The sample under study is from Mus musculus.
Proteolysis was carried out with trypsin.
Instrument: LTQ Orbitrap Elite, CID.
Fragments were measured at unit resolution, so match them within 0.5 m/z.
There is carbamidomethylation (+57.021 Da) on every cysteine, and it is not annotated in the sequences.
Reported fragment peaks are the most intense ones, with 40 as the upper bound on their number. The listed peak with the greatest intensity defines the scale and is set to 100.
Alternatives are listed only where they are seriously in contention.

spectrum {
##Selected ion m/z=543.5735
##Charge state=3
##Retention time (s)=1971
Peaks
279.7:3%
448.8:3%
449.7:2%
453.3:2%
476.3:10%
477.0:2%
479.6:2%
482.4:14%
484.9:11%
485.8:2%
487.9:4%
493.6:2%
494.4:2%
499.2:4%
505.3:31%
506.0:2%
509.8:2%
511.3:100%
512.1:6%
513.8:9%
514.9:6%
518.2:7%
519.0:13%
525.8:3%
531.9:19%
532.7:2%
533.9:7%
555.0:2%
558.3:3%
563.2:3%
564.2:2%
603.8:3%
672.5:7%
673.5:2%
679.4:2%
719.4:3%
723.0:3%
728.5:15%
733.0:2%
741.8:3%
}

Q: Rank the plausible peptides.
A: SPTHAS(ph)PQHTQTEK
Match confidence: very high

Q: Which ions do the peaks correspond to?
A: 505.3 -> y4 | 484.9 -> y8²⁺ | 603.8 -> y10²⁺ +AS(ph) | 672.5 -> y11²⁺ +H | 482.4 -> y12³⁺ +T | 494.4 -> b5 | 741.8 -> b13²⁺ | 555.0 -> y10-H3PO4²⁺ | 513.8 -> b10-H3PO4²⁺ | 511.3 -> parent-H3PO4³⁺